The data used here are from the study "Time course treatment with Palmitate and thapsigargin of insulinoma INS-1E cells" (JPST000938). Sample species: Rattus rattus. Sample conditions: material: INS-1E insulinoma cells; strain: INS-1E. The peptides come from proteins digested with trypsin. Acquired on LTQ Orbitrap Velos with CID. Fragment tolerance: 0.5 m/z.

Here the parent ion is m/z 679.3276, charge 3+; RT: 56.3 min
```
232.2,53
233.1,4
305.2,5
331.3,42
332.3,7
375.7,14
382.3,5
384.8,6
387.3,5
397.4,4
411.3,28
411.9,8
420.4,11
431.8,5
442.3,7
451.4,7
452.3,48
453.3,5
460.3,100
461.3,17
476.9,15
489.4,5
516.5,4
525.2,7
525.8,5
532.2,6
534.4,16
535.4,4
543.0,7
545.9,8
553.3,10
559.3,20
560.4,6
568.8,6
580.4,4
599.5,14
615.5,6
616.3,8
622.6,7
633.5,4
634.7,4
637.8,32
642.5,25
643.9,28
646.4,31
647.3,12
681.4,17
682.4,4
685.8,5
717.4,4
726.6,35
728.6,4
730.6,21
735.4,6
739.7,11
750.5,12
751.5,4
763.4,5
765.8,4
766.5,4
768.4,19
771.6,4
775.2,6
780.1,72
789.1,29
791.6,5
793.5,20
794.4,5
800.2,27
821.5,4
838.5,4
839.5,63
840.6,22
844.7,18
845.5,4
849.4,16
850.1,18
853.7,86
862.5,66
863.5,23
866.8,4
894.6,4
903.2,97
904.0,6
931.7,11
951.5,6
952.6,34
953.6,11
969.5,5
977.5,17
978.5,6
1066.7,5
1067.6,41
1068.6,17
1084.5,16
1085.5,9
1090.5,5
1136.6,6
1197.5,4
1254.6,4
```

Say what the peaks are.
ion	m/z
y2	232.2
y3	331.3
b5^2	420.4
y4-H2O	442.3
b1	452.3
b1 M+1	453.3
y4	460.3
y4 M+1	461.3
b7^2 or y9-NH3^2	534.4
y9^2	543.0
b2	553.3
y5	559.3
y5 M+1	560.4
y10^2	599.5
y6	646.4
y6 M+1	647.3
b3	681.4
b3 M+1	682.4
b10-H2O^2	730.6
b10^2	739.7
b4-H2O	750.5
b4	768.4
b11-H2O^2	780.1
b11^2	789.1
b5-H2O	821.5
b5	839.5
b5 M+1	840.6
b12-H2O^2	844.7
b12^2	853.7
b13^2	903.2
b14^2	931.7
b6	952.6
b6 M+1	953.6
y8	969.5
b7	1067.6
b7 M+1	1068.6
y9	1084.5
y9 M+1	1085.5
y10	1197.5

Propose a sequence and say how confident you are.
* (itraq8)-FTQSALDC(cam)M(diox)SVEVGR: 0.90

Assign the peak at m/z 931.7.
The signal at m/z 931.7 is annotated b14^2: the first 14 residues (FTQSALDCMSVEVG), charge 2+.

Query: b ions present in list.
b1, b2, b3, b4, b5, b6, b7, b10, b11, b12, b13 and b14.

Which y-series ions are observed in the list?
y2, y3, y4, y5, y6, y8, y9 and y10.